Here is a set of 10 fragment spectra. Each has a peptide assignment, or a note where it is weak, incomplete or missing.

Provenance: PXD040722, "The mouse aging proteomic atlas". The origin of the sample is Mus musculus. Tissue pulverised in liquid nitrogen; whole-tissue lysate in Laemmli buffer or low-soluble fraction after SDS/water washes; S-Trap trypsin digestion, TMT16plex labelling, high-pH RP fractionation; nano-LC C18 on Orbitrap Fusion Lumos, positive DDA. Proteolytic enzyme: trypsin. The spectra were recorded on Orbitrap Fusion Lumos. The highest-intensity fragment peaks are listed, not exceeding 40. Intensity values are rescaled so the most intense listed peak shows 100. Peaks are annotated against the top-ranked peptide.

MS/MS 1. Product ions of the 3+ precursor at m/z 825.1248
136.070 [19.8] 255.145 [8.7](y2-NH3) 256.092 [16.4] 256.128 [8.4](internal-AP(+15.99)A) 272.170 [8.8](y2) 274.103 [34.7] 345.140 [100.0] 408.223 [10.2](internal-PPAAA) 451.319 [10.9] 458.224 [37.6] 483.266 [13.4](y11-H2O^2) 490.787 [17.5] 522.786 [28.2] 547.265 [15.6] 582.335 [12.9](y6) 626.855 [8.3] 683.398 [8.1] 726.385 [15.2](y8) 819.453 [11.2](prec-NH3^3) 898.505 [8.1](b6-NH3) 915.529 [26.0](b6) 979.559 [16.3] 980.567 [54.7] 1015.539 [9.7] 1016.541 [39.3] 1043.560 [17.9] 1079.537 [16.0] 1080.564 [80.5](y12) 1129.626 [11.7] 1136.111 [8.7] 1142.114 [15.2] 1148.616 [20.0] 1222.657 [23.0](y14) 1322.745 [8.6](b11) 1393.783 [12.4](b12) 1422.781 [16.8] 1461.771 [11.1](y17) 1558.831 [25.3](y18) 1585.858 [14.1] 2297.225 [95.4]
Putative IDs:
- (+304.21)-RAP(+15.99)AAQPPAAAAPSAVGSPAAAPR, 35%

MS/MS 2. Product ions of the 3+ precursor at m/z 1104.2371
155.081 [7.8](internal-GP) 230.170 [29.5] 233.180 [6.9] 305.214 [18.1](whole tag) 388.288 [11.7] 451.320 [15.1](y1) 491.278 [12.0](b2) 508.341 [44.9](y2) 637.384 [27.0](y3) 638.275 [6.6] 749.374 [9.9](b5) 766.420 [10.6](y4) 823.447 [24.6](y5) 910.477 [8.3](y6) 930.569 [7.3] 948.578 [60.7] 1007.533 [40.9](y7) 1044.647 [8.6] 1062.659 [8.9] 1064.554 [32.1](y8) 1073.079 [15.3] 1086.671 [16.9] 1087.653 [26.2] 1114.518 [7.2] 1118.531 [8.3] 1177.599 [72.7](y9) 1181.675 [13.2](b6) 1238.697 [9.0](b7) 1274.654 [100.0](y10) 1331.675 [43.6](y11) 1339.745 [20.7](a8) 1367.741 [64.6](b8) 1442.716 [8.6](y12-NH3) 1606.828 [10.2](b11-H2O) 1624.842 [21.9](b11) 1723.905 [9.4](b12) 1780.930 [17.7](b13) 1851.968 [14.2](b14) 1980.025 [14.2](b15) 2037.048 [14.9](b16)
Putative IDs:
- (+304.21)-GESGNK(+304.21)GEP(+15.99)GSVGAQGPP(+15.99)GPSGEEGK(+304.21), 70%

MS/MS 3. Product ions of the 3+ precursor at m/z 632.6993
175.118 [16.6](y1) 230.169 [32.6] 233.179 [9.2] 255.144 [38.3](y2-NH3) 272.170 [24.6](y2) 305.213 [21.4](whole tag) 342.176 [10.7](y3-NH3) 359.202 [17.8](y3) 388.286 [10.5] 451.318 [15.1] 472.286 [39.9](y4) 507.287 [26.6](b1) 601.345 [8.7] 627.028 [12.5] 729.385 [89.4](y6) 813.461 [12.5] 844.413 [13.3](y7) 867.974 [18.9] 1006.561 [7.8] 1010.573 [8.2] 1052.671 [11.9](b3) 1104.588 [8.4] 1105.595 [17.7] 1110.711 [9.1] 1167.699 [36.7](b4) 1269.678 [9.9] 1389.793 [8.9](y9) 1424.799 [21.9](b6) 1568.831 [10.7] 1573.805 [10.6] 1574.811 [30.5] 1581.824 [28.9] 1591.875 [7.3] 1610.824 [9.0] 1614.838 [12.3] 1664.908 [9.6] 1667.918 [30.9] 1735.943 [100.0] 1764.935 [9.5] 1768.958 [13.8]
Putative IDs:
- (+304.21)-W(+15.99)LK(+304.21)DQELSPR, 90%

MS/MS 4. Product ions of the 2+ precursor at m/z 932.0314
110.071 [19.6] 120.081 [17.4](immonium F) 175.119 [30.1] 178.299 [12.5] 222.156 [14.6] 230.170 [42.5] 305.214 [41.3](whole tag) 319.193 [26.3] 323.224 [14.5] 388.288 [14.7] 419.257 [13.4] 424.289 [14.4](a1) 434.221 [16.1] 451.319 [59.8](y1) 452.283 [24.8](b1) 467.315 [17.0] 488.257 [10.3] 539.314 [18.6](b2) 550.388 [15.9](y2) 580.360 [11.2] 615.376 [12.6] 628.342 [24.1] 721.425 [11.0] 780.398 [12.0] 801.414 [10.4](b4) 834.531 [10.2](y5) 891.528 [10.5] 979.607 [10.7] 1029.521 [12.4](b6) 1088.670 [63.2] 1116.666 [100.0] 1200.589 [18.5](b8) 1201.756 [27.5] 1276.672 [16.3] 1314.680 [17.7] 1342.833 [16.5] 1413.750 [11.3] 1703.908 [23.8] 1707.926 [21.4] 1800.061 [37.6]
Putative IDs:
- (+304.21)-FSM(+31.99)VIDNGIVK(+304.21), 90%

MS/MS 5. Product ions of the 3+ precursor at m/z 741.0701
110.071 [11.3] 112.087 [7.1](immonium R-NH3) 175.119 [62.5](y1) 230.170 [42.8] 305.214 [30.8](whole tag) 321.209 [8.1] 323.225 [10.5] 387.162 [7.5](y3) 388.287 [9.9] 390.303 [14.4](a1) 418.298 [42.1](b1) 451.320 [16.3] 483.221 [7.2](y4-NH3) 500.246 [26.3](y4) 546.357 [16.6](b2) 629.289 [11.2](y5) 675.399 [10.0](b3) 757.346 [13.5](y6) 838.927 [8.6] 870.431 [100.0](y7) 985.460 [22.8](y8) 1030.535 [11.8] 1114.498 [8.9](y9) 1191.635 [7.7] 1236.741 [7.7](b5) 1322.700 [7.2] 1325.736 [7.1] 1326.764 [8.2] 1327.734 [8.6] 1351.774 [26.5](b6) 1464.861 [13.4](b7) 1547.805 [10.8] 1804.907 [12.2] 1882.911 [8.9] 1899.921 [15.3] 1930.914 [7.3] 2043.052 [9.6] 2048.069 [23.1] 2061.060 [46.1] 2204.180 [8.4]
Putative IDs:
- (+304.21)-LQEK(+304.21)EDLQELN(-17.03)DR, 70%

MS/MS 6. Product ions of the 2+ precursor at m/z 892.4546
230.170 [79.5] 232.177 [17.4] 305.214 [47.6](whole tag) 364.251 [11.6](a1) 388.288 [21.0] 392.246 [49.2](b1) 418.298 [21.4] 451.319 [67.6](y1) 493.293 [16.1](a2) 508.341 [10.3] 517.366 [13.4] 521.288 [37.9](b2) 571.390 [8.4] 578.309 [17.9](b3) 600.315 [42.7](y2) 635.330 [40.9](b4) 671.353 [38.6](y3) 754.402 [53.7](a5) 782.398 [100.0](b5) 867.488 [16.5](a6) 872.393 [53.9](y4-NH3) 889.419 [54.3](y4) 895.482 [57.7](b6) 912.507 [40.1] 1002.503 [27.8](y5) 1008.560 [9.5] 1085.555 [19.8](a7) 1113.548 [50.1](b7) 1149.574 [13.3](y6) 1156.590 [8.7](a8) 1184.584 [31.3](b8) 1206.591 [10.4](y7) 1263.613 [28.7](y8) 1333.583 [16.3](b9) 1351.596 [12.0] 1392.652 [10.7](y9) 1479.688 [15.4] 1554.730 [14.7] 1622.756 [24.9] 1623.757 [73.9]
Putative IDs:
- [+304.2071]-SEGGFIW[+31.9898]AC[+45.9877]K[+304.2071], 40%

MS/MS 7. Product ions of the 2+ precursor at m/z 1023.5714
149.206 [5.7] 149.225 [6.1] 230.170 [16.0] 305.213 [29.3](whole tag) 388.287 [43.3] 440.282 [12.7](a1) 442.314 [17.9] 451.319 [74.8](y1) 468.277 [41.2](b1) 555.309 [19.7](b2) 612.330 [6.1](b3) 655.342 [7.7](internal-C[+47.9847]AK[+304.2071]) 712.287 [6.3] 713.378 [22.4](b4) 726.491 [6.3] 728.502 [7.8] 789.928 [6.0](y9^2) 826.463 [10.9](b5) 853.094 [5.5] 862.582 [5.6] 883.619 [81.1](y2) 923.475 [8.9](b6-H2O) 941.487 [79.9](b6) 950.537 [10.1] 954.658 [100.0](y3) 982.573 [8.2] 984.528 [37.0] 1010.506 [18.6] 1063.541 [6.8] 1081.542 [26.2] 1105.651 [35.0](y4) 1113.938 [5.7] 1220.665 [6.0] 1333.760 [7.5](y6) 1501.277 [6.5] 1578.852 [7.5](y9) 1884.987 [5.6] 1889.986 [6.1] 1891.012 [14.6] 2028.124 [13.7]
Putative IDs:
- [+304.2071]-YSGTLDC[+47.9847]AK[+304.2071]K[+304.2071], 40%

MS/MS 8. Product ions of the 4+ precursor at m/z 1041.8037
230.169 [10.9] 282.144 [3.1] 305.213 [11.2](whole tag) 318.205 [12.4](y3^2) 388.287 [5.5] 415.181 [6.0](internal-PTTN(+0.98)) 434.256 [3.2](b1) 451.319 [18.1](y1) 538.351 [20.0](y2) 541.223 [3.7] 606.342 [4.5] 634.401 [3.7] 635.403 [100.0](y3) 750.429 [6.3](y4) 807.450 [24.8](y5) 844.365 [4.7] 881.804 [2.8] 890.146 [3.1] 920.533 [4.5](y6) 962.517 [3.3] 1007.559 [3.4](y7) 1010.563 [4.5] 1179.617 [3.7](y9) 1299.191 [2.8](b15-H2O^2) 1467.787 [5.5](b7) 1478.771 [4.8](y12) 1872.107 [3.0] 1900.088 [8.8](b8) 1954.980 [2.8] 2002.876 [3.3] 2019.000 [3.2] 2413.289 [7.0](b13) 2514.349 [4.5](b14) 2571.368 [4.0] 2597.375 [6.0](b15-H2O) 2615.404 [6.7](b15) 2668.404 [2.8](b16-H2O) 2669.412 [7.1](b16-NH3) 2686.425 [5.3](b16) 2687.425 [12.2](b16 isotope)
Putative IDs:
- (+304.21)-EENK(+304.21)TQEK(+304.21)PEGTETTAPTTN(+0.98)GSLGDPSK(+304.21), 90%

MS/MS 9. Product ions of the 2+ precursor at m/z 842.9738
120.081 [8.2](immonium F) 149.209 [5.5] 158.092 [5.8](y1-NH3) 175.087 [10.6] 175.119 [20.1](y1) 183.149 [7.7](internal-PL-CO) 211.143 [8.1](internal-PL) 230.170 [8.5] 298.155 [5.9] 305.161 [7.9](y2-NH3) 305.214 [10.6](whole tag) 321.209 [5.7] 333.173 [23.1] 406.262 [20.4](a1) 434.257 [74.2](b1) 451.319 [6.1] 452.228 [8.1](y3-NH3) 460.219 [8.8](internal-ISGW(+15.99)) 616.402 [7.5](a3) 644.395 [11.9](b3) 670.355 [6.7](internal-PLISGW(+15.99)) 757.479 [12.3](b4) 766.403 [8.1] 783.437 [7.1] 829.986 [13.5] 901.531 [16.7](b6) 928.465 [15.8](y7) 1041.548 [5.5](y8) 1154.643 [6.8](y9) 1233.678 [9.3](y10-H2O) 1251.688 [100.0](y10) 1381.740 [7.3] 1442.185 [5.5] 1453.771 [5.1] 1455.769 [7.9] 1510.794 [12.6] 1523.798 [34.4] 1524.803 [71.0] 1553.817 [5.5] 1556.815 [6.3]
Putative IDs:
- (+304.21)-EPLISGW(+15.99)LFFR, 75%

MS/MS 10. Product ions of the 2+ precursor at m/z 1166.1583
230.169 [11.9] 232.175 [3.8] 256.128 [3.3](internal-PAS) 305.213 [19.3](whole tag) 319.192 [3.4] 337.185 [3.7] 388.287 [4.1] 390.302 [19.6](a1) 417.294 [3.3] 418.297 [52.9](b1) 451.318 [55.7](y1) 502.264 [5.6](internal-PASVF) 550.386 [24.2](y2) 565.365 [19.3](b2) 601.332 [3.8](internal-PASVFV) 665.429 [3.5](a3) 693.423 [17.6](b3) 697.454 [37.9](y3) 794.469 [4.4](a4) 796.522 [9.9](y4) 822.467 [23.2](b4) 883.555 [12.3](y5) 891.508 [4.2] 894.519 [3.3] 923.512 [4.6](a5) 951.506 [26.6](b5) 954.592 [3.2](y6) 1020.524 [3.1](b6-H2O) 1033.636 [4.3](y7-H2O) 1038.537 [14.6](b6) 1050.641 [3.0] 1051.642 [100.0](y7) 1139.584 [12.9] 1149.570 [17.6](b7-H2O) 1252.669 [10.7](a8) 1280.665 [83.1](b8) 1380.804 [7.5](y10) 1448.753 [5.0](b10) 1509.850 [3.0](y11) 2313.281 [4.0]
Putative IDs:
- (+304.21)-IFQEESEIPASVFVK(+304.21), 99%